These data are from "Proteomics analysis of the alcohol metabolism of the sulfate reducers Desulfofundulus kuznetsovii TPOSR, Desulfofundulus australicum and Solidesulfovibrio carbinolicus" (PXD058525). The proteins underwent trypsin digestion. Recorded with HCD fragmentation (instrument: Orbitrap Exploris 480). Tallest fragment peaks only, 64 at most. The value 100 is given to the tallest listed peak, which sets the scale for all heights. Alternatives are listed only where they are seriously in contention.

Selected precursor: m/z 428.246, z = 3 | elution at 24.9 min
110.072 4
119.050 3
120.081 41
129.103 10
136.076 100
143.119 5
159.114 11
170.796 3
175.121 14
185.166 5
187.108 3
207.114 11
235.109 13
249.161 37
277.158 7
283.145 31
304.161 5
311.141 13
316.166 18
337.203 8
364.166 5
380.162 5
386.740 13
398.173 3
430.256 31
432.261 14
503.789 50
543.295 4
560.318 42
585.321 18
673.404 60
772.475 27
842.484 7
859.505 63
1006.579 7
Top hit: IYFSVIQKER (confidence 99%)
Mods: none | Chemical formula: C60H95N15O16 | Explained intensity: 92% | Source protein: CTP synthase (pyrG, A0A4P6HL46) | Position in protein: 95-104 | Measured neutral mass: 1281.716 Da | Order taken from the database: none
Annotated peaks: y1 +R = 175.121, y2 +E = 304.161, y3 +K = 432.261, y4 +Q = 560.318, y5 +I = 673.404, y5^2 = 337.203, y6 +V = 772.475, y6^2 = 386.740, y7 +S = 859.505, y7^2 = 430.256, y8 +F = 1006.579, y8^2 = 503.789, y9^2 +Y = 585.321, b2 +IY = 277.158, y4-NH3 = 543.295, y7-NH3 = 842.484, a2 = 249.161, SV-CO internal = 159.114, SV internal = 187.108, FS-CO internal = 207.114, FS internal = 235.109, YF-CO internal = 283.145, YF internal = 311.141, YFS-H2O internal = 380.162, YFS internal = 398.173, immonium F = 120.081, immonium Y = 136.076